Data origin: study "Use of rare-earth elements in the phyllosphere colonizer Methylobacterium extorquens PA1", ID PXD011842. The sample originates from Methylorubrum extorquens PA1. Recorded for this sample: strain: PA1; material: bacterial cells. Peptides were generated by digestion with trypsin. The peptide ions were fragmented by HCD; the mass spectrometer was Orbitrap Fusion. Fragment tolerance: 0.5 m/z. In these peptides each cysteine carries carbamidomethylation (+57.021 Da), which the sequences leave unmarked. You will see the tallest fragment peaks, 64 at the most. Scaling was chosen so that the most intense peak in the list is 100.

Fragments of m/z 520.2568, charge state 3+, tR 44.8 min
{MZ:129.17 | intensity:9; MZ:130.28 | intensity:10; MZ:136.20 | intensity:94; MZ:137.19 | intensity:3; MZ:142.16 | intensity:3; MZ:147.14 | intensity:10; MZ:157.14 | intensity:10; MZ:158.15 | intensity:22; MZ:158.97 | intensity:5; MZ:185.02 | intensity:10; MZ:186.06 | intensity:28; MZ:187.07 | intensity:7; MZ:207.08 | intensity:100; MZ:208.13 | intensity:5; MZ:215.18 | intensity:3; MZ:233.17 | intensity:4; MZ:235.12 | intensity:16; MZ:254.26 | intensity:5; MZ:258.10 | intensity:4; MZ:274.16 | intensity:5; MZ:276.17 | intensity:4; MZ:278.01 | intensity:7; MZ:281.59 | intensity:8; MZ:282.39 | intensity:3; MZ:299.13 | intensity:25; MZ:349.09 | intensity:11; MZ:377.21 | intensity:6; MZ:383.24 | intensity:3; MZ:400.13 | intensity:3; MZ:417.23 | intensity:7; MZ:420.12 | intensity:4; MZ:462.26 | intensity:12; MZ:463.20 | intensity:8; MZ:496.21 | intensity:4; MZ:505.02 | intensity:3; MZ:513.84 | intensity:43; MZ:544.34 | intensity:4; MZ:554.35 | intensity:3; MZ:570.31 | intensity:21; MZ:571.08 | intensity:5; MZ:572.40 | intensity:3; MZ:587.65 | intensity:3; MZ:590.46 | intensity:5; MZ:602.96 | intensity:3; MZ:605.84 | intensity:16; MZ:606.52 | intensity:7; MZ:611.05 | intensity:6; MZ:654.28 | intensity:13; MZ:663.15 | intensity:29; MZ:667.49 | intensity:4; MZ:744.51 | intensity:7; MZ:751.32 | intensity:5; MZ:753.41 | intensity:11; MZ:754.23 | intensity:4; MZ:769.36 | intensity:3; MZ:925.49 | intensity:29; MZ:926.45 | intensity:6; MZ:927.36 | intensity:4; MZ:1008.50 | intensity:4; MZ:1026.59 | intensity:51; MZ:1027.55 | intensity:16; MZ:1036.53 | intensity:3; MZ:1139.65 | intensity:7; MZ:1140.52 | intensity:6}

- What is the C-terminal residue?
  Lysine (K).

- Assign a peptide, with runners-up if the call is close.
  AYNAITGDYKWEK
Estimated probability: 0.99
Other possibilities: none

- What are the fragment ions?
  [(147.14, "y_1"), (276.17, "y_2"), (462.26, "y_3"), (590.46, "y_4"), (753.41, "y_5"), (377.21, "y_5^2+"), (925.49, "y_7"), (1026.59, "y_8"), (513.84, "y_8^2+"), (1139.65, "y_9"), (570.31, "y_9^2+"), (605.84, "y_10^2+"), (663.15, "y_11^2+"), (744.51, "y_12^2+"), (235.12, "b_2"), (349.09, "b_3"), (420.12, "b_4"), (129.17, "y_1-H2O"), (572.40, "y_4-H2O"), (1008.50, "y_8-H2O"), (207.08, "a_2"), (136.20, "Imm-Y"), (754.23, "y_5 isotope"), (926.45, "y_7 isotope"), (1027.55, "y_8 isotope"), (1140.52, "y_9 isotope")]

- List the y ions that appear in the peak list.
  y1, y2, y3, y4, y5, y7, y8, y9, y10, y11 and y12.

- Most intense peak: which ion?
  Peak at m/z 207.08, assigned a_2: the first 2 residues (AY), charge 1+, minus CO.

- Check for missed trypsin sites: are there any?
  missed=1; after K10.